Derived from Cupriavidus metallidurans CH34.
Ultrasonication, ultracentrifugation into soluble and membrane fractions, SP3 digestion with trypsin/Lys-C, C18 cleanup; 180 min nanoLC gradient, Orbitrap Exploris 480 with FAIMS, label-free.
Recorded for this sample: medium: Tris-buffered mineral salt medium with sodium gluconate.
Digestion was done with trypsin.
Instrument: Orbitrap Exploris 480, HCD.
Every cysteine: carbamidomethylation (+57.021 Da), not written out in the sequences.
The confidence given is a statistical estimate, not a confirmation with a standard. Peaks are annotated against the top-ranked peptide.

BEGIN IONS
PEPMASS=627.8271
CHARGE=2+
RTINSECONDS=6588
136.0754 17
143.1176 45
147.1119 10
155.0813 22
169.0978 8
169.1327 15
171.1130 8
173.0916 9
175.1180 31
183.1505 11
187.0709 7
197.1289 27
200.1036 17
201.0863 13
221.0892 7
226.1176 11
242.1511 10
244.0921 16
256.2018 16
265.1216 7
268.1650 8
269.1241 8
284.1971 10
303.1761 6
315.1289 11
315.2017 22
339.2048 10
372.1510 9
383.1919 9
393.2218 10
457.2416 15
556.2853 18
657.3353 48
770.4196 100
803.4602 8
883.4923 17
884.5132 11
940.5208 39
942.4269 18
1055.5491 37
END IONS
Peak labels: y1 +R 175.12, y3 +FA 393.22, y4 +Y 556.29, y5 +T 657.34, y6 +L 770.42, y7 +I 883.49, y8 +G 940.52, y9 +D 1055.55, b3 +AGA 200.10, b4 +D 315.13, b5 +G 372.15, int GI-CO 143.12, int GI 171.11, int AD 187.07, int GAD 244.09, int GIL 284.20, imm Y 136.08
Putative peptide: AGADGILTYFAR 99%
Modifications: none; Chemical formula: C57H87N15O17; Calculated monoisotopic mass: 1253.6404 Da; Mass error: -0.6 ppm; Intensity explained: 61%; Backbone bonds with an ion: 8 of 11; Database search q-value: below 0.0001; Taxon: Cupriavidus metallidurans; Precursor neutral mass: 1253.640 Da